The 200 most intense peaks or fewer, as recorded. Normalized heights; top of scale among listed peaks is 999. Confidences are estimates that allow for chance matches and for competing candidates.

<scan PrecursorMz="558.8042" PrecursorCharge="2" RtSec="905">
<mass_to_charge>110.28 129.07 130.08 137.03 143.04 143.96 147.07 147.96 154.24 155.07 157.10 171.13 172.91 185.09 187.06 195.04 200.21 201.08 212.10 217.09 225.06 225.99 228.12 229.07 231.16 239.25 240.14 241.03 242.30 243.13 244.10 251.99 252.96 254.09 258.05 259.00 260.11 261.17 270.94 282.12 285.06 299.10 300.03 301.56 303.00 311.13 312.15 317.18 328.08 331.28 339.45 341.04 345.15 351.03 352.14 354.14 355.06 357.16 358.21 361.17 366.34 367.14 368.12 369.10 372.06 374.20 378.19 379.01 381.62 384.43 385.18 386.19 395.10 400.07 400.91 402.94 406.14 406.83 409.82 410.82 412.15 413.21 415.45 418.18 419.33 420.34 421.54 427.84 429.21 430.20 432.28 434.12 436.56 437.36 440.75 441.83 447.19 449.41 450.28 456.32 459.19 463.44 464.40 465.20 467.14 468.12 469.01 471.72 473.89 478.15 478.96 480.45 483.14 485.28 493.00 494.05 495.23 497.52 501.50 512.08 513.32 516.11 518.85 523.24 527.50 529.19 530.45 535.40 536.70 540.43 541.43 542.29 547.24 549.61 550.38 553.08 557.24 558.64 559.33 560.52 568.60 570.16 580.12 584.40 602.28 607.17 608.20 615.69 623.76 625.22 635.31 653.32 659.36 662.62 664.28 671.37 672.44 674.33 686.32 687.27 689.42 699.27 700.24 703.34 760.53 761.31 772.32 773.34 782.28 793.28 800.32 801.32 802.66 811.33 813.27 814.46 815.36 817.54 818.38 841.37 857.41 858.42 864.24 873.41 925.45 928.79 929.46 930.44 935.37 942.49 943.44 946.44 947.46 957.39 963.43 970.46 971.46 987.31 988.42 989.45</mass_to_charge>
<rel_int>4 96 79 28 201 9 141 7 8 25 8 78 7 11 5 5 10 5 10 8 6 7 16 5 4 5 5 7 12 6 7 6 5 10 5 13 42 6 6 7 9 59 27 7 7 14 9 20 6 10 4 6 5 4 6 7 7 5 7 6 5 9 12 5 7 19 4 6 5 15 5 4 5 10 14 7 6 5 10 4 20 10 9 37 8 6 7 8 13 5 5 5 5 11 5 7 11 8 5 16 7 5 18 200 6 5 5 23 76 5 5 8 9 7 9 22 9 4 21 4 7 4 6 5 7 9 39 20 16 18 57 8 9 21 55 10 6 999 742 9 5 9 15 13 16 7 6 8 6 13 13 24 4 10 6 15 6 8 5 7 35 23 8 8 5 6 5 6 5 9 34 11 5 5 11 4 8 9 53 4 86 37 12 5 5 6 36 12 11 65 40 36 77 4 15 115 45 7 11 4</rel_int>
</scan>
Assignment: GLNERETGIK
Chance of being right: 99%
Modified residues: none; Monoisotopic mass: 1115.5935 Da; Precursor mass error: +0.3 ppm; Intensity explained: 29%; Protein match: Elongation factor 3A (YEF3, P16521); Protein's organism: Saccharomyces cerevisiae; Order taken from the database: N3-E4
Assignments: 147.07 = y1 | 260.11 = y2 | 317.18 = y3 | 418.18 = y4 | 547.24 = y5 | 703.34 = y6 | 946.44 = y8 | 473.89 = y8 2+ | 530.45 = y9 2+ | 171.13 = b2 | 699.27 = b6 | 800.32 = b7 | 857.41 = b8 | 970.46 = b9 | 129.07 = y1-H2O | 299.10 = y3-H2O | 929.46 = y8-NH3 | 143.04 = a2 | 465.20 = y8-H2O 2+ or y8-NH3 2+ | 549.61 = precursor-H2O 2+ | 419.33 = y4 iso1 | 700.24 = b6 iso1 | 801.32 = b7 iso1 | 858.42 = b8 iso1 | 930.44 = y8-NH3 iso1 | 971.46 = b9 iso1

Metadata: Sample: Saccharomyces cerevisiae. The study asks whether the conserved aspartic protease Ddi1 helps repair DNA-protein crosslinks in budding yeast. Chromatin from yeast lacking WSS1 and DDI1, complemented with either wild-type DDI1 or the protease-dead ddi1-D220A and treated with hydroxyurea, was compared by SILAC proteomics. Sample details: material: chromatin fraction. Digestion was done with trypsin. Acquisition details: instrument Orbitrap Fusion, fragmentation HCD. Fragments were measured at unit resolution, so match them within 0.5 m/z.